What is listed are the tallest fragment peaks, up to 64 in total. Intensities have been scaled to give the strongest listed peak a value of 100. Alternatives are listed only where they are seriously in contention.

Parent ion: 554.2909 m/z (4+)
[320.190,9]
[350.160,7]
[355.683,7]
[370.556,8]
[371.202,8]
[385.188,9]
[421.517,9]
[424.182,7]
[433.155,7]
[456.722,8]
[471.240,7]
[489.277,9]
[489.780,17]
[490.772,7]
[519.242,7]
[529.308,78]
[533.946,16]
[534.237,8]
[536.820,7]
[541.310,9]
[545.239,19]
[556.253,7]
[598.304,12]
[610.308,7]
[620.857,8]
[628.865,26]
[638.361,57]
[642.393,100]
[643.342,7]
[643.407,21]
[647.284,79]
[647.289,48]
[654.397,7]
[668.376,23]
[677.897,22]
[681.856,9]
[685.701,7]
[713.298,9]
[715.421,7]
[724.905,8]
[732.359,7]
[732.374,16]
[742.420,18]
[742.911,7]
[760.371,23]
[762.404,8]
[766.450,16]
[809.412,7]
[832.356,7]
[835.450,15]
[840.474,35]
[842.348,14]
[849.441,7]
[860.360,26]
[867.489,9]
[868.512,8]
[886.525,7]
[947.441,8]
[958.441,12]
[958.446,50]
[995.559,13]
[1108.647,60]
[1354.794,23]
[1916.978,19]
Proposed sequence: ANLDMWEVFIQTKPGLSHK
Confidence: 99%
Other contenders: none found
Chemical formula: C101H156N26O28S
Share of listed intensity explained: 31%
Measured neutral mass: 2213.134 Da
Peak identities:
y_3: 371.202
y_5: 541.310
y_6: 638.361
y_7: 766.450
y_8: 867.489
y_9: 995.559
y_10: 1108.647
y_12: 1354.794
y_12++: 677.897
y_13++: 742.420
y_14++: 835.450
b_5: 545.239
b_7: 860.360
y_9-H2O++: 489.277
y_9-NH3++: 489.780
b_6-H2O: 713.298
b_7-H2O: 842.348
internal-DMW: 433.155

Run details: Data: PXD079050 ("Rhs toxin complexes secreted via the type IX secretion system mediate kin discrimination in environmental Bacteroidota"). The sample comes from Chryseobacterium nematophagum. The digestion used trypsin. Data were collected on timsTOF HT.